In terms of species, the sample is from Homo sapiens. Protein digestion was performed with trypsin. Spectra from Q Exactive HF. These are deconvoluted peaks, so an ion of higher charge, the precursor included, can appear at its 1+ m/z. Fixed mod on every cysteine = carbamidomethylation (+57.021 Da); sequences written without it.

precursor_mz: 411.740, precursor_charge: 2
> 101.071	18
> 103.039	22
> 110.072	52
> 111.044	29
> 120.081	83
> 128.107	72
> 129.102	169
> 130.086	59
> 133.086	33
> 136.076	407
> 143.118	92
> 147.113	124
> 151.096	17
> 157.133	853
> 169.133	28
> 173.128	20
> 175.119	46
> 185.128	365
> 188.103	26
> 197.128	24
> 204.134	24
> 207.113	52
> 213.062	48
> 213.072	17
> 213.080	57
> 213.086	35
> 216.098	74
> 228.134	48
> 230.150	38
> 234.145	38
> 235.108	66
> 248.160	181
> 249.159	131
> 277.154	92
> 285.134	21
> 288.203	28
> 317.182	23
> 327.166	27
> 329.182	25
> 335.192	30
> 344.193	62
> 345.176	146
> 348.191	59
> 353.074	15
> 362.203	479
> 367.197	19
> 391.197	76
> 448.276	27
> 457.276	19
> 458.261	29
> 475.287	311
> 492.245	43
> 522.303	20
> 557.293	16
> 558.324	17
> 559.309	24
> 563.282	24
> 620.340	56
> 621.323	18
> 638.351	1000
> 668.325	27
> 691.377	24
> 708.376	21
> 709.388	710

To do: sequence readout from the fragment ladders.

The precursor appears at m/z 411.740 with charge 2+; its neutral mass is 821.465 Da.

y ladder, starting at 19.018 for water plus a proton, read from the C-terminus:
y1 147.113: +128.095 = K
y2 248.160: +101.047 = T
y3 362.203: +114.043 = N
y4 475.287: +113.084 = L/I
y5 638.351: +163.064 = Y
y6 709.388: +71.037 = A
Last y ion to whole peptide (MH+): 113.08 = L/I

Take a proton (1.007) as the start and read the b series from the N-terminus:
b2 185.128: +184.121 = possibly A + L/I
b3 348.191: +163.063 = Y

The spectrum is assigned to LAYINTK, calculated mass 821.465 Da. Telling L from I takes more than these masses.

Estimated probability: 99%
Marked peaks: y1 (147.113), y2 (248.160), y3 (362.203), y4 (475.287), y5 (638.351), y6 (709.388), b2 (185.128), b3 (348.191), y1-H2O (129.102), y1-NH3 (130.086), y2-H2O (230.150), y3-H2O (344.193), y3-NH3 (345.176), y4-H2O (457.276), y4-NH3 (458.261), y5-H2O (620.340), y5-NH3 (621.323), y6-H2O (691.377), a2 (157.133), int. NT-CO (188.103), int. AY-CO (207.113), int. NT (216.098), int. IN (228.134), int. AY (235.108), int. YI-CO (249.159), int. YI (277.154), int. INT (329.182), int. YIN (391.197), int. YINT (492.245), imm. Y (136.076)